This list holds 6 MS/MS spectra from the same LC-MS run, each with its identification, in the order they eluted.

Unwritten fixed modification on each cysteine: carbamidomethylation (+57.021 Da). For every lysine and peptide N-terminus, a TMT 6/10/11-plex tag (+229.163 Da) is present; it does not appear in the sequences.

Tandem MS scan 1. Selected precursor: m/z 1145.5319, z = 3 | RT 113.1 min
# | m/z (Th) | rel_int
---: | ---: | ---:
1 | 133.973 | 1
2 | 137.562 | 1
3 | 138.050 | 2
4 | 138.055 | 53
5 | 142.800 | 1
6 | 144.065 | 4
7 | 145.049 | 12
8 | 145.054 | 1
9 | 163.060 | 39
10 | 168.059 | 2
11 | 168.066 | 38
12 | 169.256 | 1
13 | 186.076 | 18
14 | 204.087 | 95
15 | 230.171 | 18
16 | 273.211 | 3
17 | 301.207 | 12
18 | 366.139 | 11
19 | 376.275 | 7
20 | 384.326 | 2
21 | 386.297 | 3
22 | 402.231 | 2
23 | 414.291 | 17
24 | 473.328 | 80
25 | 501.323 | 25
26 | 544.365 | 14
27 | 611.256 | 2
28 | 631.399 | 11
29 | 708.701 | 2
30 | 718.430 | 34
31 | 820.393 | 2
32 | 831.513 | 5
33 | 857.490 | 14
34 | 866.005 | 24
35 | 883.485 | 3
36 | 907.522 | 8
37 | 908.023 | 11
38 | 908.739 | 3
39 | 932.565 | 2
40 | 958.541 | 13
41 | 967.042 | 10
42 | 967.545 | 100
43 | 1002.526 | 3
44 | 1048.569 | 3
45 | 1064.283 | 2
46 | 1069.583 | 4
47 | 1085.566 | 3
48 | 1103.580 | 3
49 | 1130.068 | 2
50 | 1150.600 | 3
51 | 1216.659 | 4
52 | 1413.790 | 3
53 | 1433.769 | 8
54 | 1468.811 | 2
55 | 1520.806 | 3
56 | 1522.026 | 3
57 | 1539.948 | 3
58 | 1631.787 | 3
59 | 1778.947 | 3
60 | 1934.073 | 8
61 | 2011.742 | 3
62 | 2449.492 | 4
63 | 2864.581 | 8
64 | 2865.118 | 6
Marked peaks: 376.275 y1 +K, 473.328 y2 +P, 544.365 y3 +A, 631.399 y4 +S, 718.430 y5 +S, 831.513 y6 +I, 932.565 y7 +T, 301.207 b1 +A, 414.291 b2 +L, 501.323 b3 +S, 1413.790 y12-NH3, 273.211 a1, 386.297 a2, 138.055 HexNAc fragment, 144.065 HexNAc fragment, 168.066 HexNAc-2H2O, 186.076 HexNAc-H2O, 204.087 HexNAc, 366.139 HexHexNAc, 866.005 Y0++, 967.545 Y1++, 1934.073 Y1, 230.171 tag ion
Sequence: ALSPN[Glycan:HexNAc2Hex8]STISSAPK at M+1 (fairly confident)
Mods: an N-glycan of composition HexNAc2Hex8 on N5
Formula: C134[13C]8H239N19[15N]2O74
Matched intensity: 74%

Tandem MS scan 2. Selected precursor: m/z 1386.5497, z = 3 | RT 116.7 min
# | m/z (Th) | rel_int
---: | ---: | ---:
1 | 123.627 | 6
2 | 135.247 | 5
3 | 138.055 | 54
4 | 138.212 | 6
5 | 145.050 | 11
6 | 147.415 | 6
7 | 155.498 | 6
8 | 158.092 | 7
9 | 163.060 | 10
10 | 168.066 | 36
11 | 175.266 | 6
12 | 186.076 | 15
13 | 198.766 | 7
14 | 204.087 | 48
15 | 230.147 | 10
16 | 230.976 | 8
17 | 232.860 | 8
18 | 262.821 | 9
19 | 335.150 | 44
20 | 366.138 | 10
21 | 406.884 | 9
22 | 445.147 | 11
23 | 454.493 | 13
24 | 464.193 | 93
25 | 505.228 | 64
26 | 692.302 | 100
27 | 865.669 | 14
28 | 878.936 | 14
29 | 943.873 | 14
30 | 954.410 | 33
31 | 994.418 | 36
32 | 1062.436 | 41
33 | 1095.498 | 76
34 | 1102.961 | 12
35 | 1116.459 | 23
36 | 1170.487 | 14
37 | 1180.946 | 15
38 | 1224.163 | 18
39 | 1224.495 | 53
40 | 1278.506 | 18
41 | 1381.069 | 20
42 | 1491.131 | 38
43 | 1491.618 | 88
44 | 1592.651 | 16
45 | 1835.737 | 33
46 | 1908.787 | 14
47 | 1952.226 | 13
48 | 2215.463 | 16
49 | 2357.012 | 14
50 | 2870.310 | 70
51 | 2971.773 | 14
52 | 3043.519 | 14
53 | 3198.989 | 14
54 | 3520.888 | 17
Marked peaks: 335.150 y2 +CR, 464.193 y3 +E, 692.302 y5 +ID, 505.228 b2 +CD, 1095.498 b8, 158.092 y1-NH3, 138.055 HexNAc fragment, 168.066 HexNAc-2H2O, 186.076 HexNAc-H2O, 204.087 HexNAc, 366.138 HexHexNAc, 994.418 Y1+++, 1224.163 Y5+++, 1491.131 Y1++, 1592.651 Y2++, 1835.737 Y5++, 1224.495 Y5+++ 13C
Sequence: CDSGFALDSEERN[Glycan:HexNAc2Hex6]CTDIDECR at M+1 (fairly confident)
Mods: an N-glycan of composition HexNAc2Hex6 on N13
Formula: C158[13C]4H259N34[15N]O85S3
Matched intensity: 54%

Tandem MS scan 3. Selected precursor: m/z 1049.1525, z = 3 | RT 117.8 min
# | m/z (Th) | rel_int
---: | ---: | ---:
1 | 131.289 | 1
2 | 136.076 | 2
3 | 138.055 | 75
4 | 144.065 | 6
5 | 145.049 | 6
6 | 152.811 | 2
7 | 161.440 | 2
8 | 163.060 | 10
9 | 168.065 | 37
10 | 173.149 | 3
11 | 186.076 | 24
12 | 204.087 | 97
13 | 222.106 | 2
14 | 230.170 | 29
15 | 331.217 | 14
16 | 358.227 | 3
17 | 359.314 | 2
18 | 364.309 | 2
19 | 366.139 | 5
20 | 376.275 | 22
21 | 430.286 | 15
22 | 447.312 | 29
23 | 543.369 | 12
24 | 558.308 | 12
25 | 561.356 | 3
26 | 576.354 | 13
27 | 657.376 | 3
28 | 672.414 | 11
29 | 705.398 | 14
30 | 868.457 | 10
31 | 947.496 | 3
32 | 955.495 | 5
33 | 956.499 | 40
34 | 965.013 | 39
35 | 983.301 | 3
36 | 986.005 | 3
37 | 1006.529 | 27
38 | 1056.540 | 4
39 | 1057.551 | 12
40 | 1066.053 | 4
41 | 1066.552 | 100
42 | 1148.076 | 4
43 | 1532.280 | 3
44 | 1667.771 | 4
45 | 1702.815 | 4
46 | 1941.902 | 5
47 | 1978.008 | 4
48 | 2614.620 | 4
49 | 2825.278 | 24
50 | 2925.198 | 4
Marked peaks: 376.275 y1 +K, 447.312 y2 +A, 576.354 y3 +E, 705.398 y4 +E, 868.457 y5 +Y, 955.495 y6 +S, 1056.540 y7 +T, 331.217 b1 +T, 430.286 b2 +V, 543.369 b3 +L, 672.414 b4 +E, 138.055 HexNAc fragment, 144.065 HexNAc fragment, 168.065 HexNAc-2H2O, 186.076 HexNAc-H2O, 204.087 HexNAc, 366.139 HexHexNAc, 965.013 Y0++, 1066.552 Y1++, 136.076 Y immonium, 230.170 tag ion
Sequence: TVLEN[Glycan:HexNAc2Hex5]STSYEEAK (fairly confident)
Mods: an N-glycan of composition HexNAc2Hex5 on N5
Formula: C124[13C]8H215N19[15N]2O65
Mass error: -0.5 ppm
Matched intensity: 74%

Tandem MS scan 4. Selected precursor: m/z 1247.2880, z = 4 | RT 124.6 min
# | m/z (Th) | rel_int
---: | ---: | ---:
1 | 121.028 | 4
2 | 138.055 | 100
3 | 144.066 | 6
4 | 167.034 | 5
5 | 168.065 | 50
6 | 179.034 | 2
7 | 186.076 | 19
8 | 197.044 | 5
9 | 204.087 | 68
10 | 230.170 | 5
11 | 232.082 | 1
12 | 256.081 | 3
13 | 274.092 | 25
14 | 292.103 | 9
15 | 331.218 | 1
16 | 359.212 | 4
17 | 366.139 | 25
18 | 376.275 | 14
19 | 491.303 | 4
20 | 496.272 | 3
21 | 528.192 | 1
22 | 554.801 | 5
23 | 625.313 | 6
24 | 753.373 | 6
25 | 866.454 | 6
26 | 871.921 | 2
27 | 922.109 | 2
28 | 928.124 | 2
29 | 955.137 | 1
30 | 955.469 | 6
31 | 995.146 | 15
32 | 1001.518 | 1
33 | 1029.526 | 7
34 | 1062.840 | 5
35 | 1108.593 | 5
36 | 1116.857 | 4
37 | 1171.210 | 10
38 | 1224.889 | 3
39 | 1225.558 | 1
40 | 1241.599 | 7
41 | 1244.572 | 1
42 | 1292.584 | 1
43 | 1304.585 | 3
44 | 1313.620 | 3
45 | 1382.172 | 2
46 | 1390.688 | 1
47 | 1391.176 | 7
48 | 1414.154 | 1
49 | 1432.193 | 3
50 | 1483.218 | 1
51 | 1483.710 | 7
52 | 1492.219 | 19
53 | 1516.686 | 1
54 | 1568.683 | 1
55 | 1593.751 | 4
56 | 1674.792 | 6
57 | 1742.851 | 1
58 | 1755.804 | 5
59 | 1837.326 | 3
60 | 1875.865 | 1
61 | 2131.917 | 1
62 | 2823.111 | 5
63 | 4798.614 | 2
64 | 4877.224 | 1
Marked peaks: 376.275 y1 +K, 491.303 y2 +D, 1108.593 y7, 554.801 y7++, 359.212 b1 +E, 496.272 b2 +H, 625.313 b3 +E, 753.373 b5 +GA, 866.454 b6 +I, 1029.526 b7 +Y, 1241.599 b9 +PD, 331.218 a1, 1001.518 a7, 138.055 HexNAc fragment, 144.066 HexNAc fragment, 168.065 HexNAc-2H2O, 186.076 HexNAc-H2O, 204.087 HexNAc, 274.092 NeuAc-H2O, 292.103 NeuAc, 366.139 HexHexNAc, 528.192 Hex2HexNAc, 995.146 Y1+++, 1062.840 Y2+++, 1116.857 Y3+++, 1224.889 Y5+++, 1390.688 Y0++, 1492.219 Y1++, 1593.751 Y2++, 1674.792 Y3++, 1755.804 Y4++, 230.170 tag ion
Sequence: EHEGAIYPDN[Glycan:HexNAc4Hex5NeuAc2]TTDFQRADDK at M+1 (fairly confident)
Mods: an N-glycan of composition HexNAc4Hex5NeuAc2 on N10
Formula: C198[13C]8H320N36[15N]2O103
Matched intensity: 83%

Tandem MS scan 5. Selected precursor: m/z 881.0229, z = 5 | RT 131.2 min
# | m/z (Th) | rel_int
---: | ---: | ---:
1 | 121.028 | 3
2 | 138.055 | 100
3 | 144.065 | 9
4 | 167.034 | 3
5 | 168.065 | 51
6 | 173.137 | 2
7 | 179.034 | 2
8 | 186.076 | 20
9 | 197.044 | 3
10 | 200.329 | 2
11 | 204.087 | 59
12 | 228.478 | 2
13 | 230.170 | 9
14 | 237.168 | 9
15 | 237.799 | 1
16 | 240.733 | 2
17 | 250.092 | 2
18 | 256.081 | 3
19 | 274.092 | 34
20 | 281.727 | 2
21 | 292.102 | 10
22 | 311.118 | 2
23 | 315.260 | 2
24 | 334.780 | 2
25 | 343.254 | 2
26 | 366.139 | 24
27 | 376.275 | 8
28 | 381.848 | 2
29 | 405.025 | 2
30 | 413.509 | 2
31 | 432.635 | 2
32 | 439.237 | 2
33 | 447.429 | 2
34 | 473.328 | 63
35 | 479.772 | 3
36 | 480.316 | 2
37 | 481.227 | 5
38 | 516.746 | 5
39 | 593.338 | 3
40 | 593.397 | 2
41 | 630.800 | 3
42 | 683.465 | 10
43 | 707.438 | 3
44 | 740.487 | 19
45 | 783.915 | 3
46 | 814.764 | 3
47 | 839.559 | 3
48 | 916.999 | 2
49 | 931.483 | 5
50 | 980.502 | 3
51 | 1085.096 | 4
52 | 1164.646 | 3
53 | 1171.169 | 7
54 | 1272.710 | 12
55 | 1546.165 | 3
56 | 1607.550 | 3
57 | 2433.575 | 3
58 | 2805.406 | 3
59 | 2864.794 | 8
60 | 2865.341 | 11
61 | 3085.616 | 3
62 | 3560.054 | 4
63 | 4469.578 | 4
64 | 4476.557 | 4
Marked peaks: 376.275 y1 +K, 473.328 y2 +P, 237.168 y2++, 683.465 y4 +PL, 740.487 y5 +G, 839.559 y6 +V, 343.254 b1 +L, 480.316 b2 +H, 593.397 b3 +I, 707.438 b4 +N, 479.772 b6++ +HN, 593.338 b8++ +NL, 315.260 a1, 138.055 HexNAc fragment, 144.065 HexNAc fragment, 168.065 HexNAc-2H2O, 186.076 HexNAc-H2O, 204.087 HexNAc, 274.092 NeuAc-H2O, 292.102 NeuAc, 366.139 HexHexNAc, 1171.169 Y0++, 1272.710 Y1++, 230.170 tag ion
Sequence: LHINHNNLTESVGPLPK, glycosylated (about 2060 Da of glycan, composition uncertain) (fairly confident)

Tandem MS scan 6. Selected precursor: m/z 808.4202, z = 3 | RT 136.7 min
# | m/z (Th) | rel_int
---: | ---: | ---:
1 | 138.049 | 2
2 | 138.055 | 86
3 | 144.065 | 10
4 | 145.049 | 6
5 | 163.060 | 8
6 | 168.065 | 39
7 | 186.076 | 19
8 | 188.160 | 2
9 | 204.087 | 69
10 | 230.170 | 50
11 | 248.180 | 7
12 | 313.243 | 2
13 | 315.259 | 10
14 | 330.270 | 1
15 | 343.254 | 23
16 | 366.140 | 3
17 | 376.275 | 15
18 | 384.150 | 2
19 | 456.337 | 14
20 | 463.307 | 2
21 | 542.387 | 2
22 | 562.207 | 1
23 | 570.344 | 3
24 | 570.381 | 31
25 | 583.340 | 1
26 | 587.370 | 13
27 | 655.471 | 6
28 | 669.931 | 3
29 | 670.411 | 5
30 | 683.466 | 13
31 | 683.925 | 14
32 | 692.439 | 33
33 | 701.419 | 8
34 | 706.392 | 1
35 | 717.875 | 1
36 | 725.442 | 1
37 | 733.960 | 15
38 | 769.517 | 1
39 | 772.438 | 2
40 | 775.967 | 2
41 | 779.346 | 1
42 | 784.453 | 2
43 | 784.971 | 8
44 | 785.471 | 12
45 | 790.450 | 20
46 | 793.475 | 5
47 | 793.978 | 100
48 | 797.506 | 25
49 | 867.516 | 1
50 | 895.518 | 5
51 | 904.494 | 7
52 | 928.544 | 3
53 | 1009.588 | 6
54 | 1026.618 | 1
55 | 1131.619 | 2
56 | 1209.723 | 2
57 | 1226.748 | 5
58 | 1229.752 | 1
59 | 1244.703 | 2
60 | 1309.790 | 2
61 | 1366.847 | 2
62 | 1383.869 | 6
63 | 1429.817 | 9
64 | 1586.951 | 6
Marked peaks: 376.275 y1 +K, 587.370 y3 +PN, 701.419 y4 +N, 928.544 y6 +NI, 343.254 b1 +L, 456.337 b2 +L, 570.381 b3 +N, 683.466 b4 +I, 797.506 b5 +N, 570.344 y3-NH3, 315.259 a1, 542.387 a3, 655.471 a4, 769.517 a5, 138.055 HexNAc fragment, 144.065 HexNAc fragment, 168.065 HexNAc-2H2O, 186.076 HexNAc-H2O, 204.087 HexNAc, 366.140 HexHexNAc, 692.439 Y0++, 793.978 Y1++, 895.518 Y2++, 1383.869 Y0, 1586.951 Y1, 230.170 tag ion
Sequence: LLNINPNK, glycosylated (about 1038 Da of glycan, composition uncertain), taking the precursor as the M+1 isotope peak (fairly confident)

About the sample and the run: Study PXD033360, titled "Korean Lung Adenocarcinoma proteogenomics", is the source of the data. The sample was taken from Homo sapiens. Conditions of this sample: material: lung tissue; clinical group: never-smoker lung adenocarcinoma without EGFR or ALK alteration; extract: tryptic peptides, high-pH reversed-phase fraction, global proteome; fraction: 22. Digested with trypsin. Which instrument and fragmentation? Q Exactive and HCD.